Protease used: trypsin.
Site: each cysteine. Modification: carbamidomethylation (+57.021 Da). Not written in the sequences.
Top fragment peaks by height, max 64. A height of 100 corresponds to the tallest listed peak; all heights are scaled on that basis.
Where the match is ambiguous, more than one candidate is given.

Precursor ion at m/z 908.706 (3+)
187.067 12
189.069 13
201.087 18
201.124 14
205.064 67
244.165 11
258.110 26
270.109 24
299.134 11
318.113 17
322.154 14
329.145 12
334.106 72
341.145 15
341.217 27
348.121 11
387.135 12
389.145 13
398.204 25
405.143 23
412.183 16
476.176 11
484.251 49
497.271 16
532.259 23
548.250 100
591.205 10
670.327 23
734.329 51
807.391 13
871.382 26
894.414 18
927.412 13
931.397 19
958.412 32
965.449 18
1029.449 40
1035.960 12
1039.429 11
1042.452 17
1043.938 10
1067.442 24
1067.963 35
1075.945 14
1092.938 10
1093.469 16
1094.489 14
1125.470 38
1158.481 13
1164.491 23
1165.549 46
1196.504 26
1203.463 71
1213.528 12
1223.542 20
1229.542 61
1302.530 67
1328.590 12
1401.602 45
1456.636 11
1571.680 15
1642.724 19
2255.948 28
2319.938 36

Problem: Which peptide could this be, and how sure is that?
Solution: M(+15.99)GEAADGTDSMADQVAEASHWPEM(+15.99)R (prob. 0.99)

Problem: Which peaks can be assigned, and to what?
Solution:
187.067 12 unassigned
189.069 13 unassigned
201.087 18 EA internal
201.124 14 unassigned
205.064 67 b2
244.165 11 unassigned
258.110 26 unassigned
270.109 24 b3-CH4SO
299.134 11 unassigned
318.113 17 unassigned
322.154 14 y2
329.145 12 GEAA internal
334.106 72 b3
341.145 15 b4-CH4SO
341.217 27 unassigned
348.121 11 unassigned
387.135 12 b4-H2O
389.145 13 unassigned
398.204 25 unassigned
405.143 23 b4
412.183 16 b5-CH4SO
476.176 11 b5
484.251 49 y4-CH4SO
497.271 16 unassigned
532.259 23 unassigned
548.250 100 y4
591.205 10 b6
670.327 23 y5-CH4SO
734.329 51 y5
807.391 13 unassigned
871.382 26 y6
894.414 18 y7-CH4SO
927.412 13 unassigned
931.397 19 unassigned
958.412 32 y7
965.449 18 y8-CH4SO
1029.449 40 y8
1035.960 12 unassigned
1039.429 11 unassigned
1042.452 17 unassigned
1043.938 10 unassigned
1067.442 24 y19^2
1067.963 35 unassigned
1075.945 14 unassigned
1092.938 10 unassigned
1093.469 16 unassigned
1094.489 14 y9-CH4SO
1125.470 38 unassigned
1158.481 13 y9
1164.491 23 unassigned
1165.549 46 unassigned
1196.504 26 unassigned
1203.463 71 unassigned
1213.528 12 unassigned
1223.542 20 unassigned
1229.542 61 y10
1302.530 67 unassigned
1328.590 12 y11
1401.602 45 unassigned
1456.636 11 y12
1571.680 15 y13
1642.724 19 y14
2255.948 28 y21-CH4SO
2319.938 36 y21

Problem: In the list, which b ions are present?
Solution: b2, b3, b4, b5 and b6.